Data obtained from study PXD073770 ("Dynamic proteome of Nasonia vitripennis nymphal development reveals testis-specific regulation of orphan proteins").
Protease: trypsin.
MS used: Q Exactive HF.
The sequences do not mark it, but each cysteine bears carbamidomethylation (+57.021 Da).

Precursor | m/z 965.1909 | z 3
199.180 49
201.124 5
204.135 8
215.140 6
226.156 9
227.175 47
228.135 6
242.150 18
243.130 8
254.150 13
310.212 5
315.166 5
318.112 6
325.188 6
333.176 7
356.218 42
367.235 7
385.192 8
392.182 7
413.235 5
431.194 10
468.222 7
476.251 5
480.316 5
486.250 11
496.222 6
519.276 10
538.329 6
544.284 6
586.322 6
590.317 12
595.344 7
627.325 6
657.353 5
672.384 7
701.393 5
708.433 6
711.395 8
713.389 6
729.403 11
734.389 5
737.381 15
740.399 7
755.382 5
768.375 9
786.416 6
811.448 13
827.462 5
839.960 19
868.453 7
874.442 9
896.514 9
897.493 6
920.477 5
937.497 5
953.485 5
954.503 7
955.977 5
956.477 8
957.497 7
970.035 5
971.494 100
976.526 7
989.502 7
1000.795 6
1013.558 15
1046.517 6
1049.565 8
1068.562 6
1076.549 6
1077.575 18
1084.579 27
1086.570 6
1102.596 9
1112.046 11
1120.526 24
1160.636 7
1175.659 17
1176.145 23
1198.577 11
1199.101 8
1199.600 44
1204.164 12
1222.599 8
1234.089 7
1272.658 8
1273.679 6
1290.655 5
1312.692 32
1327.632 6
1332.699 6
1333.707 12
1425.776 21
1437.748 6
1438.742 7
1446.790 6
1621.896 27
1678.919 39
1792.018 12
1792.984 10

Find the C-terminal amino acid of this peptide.
Lysine, i.e. K.

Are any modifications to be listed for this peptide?
No reportable modification.

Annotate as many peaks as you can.
a2 199.180, y2 204.135, b2 227.175, int(VGA) 228.135, int(GPV) 254.150, int(PVL) 310.212, y3-18 315.166, int(EMG) 318.112, int(PVGA) 325.188, y3 333.176, b3 356.218, int(LGPV) 367.235, int(MGPV) 385.192, int(IEMG) 431.194, y9(2+) 486.250, y5 519.276, b5 544.284, y6 590.317, y13(2+) 713.389, y7 737.381, b7 740.399, y15(2+) 811.448, y16(2+) 839.960, b9 868.453, y8 874.442, y17(2+) 896.514, b10-18 937.497, y9-18 953.485, y18(2+) 970.035, y9 971.494, y19(2+) 1013.558, y21-18(2+) 1068.562, y21(2+) 1077.575, y10 1084.579, y23(2+) 1175.659, y11 1199.600, y24(2+) 1204.164, b13 1272.658, y12 1312.692, y13 1425.776, y15 1621.896, y16 1678.919, y17 1792.018

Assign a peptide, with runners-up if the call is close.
{"IIEMGPVGASFLGPVLIDIPHFASVEGK": "99%"}